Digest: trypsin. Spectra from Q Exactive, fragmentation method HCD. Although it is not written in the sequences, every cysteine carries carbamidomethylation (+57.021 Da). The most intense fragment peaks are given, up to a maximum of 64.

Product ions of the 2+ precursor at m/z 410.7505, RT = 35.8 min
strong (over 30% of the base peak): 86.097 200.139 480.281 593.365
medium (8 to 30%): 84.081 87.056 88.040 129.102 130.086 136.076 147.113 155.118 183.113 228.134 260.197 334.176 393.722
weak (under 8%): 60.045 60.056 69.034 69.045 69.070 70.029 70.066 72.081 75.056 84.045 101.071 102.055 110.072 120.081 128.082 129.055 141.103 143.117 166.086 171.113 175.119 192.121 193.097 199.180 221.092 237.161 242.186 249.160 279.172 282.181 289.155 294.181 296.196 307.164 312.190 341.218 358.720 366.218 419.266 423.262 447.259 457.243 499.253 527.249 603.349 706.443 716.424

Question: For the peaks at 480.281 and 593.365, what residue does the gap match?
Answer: Gap of 113.084 observed, consistent with residue mass 113.084 for leucine or isoleucine (L/I).

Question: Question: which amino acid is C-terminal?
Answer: That is lysine (K).

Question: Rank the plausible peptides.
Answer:
1) NLLGYLK, probability 99%

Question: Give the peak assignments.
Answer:
| m/z | ion |
|---|---|
| 84.081 | K-NH3 immonium |
| 86.097 | L/I immonium |
| 87.056 | a1 |
| 129.102 | y1-H2O |
| 130.086 | y1-NH3 |
| 136.076 | Y immonium |
| 143.117 | LG-CO internal |
| 147.113 | y1 |
| 171.113 | LG internal |
| 193.097 | GY-CO internal |
| 200.139 | a2 |
| 221.092 | GY internal |
| 228.134 | b2 |
| 242.186 | y2-H2O |
| 260.197 | y2 |
| 334.176 | LGY internal |
| 341.218 | b3 |
| 423.262 | y3 |
| 447.259 | LLGY internal |
| 480.281 | y4 |
| 593.365 | y5 |
| 706.443 | y6 |

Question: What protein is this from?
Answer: Small ribosomal subunit protein uS15 (rpsO, E6MFH4, Pseudoramibacter alactolyticus), residues 76 to 82.